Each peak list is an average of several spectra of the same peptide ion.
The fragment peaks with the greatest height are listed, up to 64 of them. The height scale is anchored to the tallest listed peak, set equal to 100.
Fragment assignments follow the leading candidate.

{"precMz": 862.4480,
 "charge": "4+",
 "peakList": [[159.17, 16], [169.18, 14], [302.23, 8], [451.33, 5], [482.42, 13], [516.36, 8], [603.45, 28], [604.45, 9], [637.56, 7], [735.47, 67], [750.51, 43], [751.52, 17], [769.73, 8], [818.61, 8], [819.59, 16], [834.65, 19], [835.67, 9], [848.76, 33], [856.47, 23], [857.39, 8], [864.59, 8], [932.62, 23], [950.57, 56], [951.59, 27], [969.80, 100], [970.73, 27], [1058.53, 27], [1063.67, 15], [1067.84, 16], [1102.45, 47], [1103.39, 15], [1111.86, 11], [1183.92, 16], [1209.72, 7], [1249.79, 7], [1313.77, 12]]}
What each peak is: y5 (516.36), y6 (603.45), y6++ (302.23), y7 (750.51), y9 (950.57), y10 (1063.67), y12 (1313.77), b7 (735.47), b8 (834.65), b17++ (848.76), b19++ (969.80), b21++ (1067.84), y11-NH3 (1209.72), b2-H2O (169.18), b5-NH3 (482.42), b23-H2O++ (1183.92), a2 (159.17), b9-NH3 or y9-H2O (932.62), y6 isotope (604.45), b8 isotope (835.67), y9 isotope (951.59)
Call: SVNVVHVVDTTGVHGGHIEPVSYISLFSNTPGK
Confidence: 90%
Modified residues: none
Elemental formula: C154H240N42O48
Share of listed intensity explained: 70%

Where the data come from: Sample species: Zea mays. The technique used to fragment the peptides was HCD. Fragment m/z values are accurate only to about 0.5.